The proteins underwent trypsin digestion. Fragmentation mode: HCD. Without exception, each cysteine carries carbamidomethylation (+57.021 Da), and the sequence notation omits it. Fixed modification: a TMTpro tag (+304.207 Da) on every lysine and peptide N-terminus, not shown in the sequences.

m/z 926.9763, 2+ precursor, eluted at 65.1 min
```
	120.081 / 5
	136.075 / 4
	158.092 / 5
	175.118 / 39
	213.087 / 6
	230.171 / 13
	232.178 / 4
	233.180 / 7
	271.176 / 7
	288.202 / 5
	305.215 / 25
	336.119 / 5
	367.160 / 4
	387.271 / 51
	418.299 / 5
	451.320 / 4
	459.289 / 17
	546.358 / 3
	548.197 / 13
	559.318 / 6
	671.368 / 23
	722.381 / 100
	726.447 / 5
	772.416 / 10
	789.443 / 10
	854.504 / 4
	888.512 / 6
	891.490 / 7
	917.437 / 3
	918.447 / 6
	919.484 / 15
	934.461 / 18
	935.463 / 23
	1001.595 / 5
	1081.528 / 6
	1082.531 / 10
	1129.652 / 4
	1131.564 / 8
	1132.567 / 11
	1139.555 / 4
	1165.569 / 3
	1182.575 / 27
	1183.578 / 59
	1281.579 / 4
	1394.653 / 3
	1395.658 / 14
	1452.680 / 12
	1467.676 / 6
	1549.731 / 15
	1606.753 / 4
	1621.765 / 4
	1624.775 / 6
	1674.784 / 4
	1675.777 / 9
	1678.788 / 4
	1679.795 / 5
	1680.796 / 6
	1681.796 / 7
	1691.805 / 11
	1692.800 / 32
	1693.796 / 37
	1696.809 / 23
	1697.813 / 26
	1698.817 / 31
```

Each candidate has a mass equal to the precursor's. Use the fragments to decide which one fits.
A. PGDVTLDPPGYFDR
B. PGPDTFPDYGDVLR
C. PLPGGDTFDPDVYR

Best fit: B

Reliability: very high
Peak assignments: {"imm F": 120.081, "imm Y": 136.075, "y1-NH3": 158.092, "y1": 175.118, "int. PD": 213.087, "y2-NH3": 271.176, "y2": 288.202, "whole tag": 305.215, "int. DYG": 336.119, "y3": 387.271, "b2": 459.289, "int. PDYGD": 548.197, "y5": 559.318, "b4": 671.368, "y6": 722.381, "b5": 772.416, "a6": 891.490, "y8-NH3": 917.437, "b6": 919.484, "y8": 934.461, "y9": 1081.528, "b8": 1131.564, "b8 13C": 1132.567, "y10": 1182.575, "y12": 1394.653}